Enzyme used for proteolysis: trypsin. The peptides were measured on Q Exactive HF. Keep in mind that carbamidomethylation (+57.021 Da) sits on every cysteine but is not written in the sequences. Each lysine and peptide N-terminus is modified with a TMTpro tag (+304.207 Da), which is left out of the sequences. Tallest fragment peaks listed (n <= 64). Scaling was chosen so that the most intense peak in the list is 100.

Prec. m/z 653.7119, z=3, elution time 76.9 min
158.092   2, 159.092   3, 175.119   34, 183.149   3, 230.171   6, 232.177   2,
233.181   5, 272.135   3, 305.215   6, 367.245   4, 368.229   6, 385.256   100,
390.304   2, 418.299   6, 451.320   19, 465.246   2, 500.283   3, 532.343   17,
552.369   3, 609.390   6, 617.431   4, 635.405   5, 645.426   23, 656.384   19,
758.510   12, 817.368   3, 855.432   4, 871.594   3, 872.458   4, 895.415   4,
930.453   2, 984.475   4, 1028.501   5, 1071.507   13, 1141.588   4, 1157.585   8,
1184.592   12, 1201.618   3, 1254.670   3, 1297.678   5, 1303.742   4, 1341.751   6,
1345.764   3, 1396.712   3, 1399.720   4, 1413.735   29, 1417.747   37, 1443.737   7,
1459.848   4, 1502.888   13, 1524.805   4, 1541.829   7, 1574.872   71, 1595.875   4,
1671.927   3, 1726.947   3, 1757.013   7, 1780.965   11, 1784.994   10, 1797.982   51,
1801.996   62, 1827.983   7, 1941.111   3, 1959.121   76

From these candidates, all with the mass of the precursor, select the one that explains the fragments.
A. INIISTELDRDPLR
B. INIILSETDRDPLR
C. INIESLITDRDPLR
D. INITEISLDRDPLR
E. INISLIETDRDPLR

Result: B, INIILSETDRDPLR.

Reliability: 0.99
Marked peaks: {"385.256": "y3", "1959.121": "precursor", "1574.872": "b11", "175.119": "y1", "645.426": "b3", "656.384": "y5", "532.343": "b2", "1071.507": "y9-NH3", "758.510": "b4", "1184.592": "y10-NH3", "1784.994": "b13", "1541.829": "y13", "1757.013": "a13", "418.299": "b1", "368.229": "y3-NH3", "305.215": "whole tag", "1297.678": "y11-NH3", "855.432": "y7-NH3", "872.458": "y7", "1459.848": "b10", "617.431": "a3", "984.475": "y8-NH3", "367.245": "y3-H2O", "1524.805": "y13-NH3", "1303.742": "b9", "500.283": "y4", "272.135": "internal DR", "1201.618": "y10", "871.594": "b5", "1671.927": "b12", "158.092": "y1-NH3", "390.304": "a1"}